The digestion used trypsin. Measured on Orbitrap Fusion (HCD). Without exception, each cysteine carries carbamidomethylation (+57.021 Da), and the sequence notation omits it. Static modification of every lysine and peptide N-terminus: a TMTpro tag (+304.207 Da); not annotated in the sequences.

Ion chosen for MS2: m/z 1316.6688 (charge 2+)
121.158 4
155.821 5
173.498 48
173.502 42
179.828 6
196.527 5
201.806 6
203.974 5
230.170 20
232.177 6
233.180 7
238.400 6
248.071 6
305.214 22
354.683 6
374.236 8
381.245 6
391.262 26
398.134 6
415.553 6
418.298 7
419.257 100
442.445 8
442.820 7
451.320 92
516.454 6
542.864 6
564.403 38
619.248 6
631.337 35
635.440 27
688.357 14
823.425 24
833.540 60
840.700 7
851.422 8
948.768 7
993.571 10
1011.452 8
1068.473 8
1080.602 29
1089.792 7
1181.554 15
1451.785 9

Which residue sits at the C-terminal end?
K = lysine.

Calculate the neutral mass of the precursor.
With 1.00728 as the proton mass, (m/z − 1.00728) × 2 = 2631.323 Da.

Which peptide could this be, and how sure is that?
NPDGYCGLGGTGVSCPTAIK
Assignment confidence: very high, 99%
Not ruled out: none

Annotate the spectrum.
{"int(SC)": 248.071, "cleaved tag": 305.214, "a1": 391.262, "b1": 419.257, "y1": 451.320, "y2": 564.403, "b3": 631.337, "y3": 635.440, "b4": 688.357, "a5": 823.425, "y5": 833.540, "b5": 851.422, "y6": 993.571, "b6": 1011.452, "b7": 1068.473, "y7": 1080.602, "b8": 1181.554, "y12": 1451.785}

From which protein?
Mitochondrial peptide methionine sulfoxide reductase (Msra, Q923M1), residues 213 to 232.

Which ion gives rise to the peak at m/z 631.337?
The peak at m/z 631.337 is b3: the first 3 residues (NPD), charge 1+.

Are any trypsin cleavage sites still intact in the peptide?
None present.